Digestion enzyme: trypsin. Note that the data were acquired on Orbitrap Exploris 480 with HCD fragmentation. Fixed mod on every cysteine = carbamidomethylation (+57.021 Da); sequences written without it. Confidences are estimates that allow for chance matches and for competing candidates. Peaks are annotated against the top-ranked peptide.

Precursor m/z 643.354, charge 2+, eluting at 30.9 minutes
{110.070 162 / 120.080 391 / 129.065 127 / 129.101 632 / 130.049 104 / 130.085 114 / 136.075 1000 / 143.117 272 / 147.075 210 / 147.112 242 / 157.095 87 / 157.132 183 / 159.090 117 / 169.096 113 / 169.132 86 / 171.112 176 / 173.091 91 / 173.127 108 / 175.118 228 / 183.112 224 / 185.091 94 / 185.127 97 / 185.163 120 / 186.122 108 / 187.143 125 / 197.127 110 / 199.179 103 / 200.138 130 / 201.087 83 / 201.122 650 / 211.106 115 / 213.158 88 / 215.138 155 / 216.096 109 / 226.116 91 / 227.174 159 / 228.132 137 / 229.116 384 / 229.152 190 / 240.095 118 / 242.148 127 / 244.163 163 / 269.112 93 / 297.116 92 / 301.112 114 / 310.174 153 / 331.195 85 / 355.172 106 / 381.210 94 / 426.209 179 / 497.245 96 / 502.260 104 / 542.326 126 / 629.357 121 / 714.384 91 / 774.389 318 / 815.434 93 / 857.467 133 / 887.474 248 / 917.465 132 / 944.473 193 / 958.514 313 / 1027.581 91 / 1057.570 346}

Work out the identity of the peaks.
147.112: y1+ +K; 244.163: y2+ +P; 331.195: y3+ +S; 774.389: y7+; 887.474: y8+ +I; 958.514: y9+ +A; 1057.570: y10+ +V; 229.116: b2+ +EV; 129.101: y1-H2O+; 130.085: y1-NH3+; 211.106: b2-H2O+; 310.174: b3-H2O+; 381.210: b4-H2O+; 201.122: a2+

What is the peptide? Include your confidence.
EVVAINDLTSPK
Confidence: 99%
Competing matches: n/a

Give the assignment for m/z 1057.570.
Peak m/z 1057.570 -> y10+: the last 10 residues (VAINDLTSPK), charge 1+.

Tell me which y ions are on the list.
y1, y2, y3, y7, y8, y9 and y10.

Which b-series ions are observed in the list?
b2.